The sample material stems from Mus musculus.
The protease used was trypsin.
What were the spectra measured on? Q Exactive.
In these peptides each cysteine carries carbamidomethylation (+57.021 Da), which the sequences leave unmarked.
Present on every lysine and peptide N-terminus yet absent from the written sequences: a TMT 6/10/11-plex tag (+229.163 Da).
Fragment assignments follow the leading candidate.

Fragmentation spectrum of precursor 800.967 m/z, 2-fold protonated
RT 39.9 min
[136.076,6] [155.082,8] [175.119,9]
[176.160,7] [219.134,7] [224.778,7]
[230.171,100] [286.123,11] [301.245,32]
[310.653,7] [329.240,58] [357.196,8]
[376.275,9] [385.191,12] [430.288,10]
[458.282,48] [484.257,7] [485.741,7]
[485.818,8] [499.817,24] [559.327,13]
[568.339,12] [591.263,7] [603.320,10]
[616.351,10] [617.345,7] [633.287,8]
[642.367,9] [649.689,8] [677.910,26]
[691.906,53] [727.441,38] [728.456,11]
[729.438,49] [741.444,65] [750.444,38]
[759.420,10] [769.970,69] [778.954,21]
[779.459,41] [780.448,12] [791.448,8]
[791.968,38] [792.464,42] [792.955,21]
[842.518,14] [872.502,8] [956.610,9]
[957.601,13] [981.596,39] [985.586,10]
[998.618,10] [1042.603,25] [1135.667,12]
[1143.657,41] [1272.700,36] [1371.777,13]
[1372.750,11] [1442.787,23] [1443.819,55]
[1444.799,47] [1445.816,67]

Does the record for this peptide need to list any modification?
Nope.

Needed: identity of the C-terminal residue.
Threonine [T].

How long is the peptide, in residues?
Its length is 13 residues.

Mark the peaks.
  219.134 y2
  603.320 y6
  759.420 y7
  872.502 y8
  985.586 y9
  1042.603 y10
  1143.657 y11
  1272.700 y12
  329.240 b1
  458.282 b2
  559.327 b3
  616.351 b4
  729.438 b5
  842.518 b6
  998.618 b7
  499.817 b7²⁺
  642.367 b10²⁺
  691.906 b11²⁺
  741.444 b12²⁺
  981.596 b7-NH3
  1135.667 b9-NH3
  568.339 b9-NH3²⁺
  301.245 a1
  430.288 a2
  791.968 prec-H2O²⁺
  792.464 prec-NH3²⁺
  155.082 PG internal
  286.123 PGM internal
  385.191 PGMV internal
  484.257 PGMVV internal
  230.171 intact tag

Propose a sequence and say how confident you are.
VETGILRPGMVVT
Confidence: 99%

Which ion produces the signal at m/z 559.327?
m/z 559.327 is assigned as b3, that is, the first 3 residues (VET), charge 1+.

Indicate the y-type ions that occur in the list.
y2, y6, y7, y8, y9, y10, y11 and y12.

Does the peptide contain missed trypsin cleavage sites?
Count: 0.

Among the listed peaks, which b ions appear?
b1, b2, b3, b4, b5, b6, b7, b10, b11 and b12.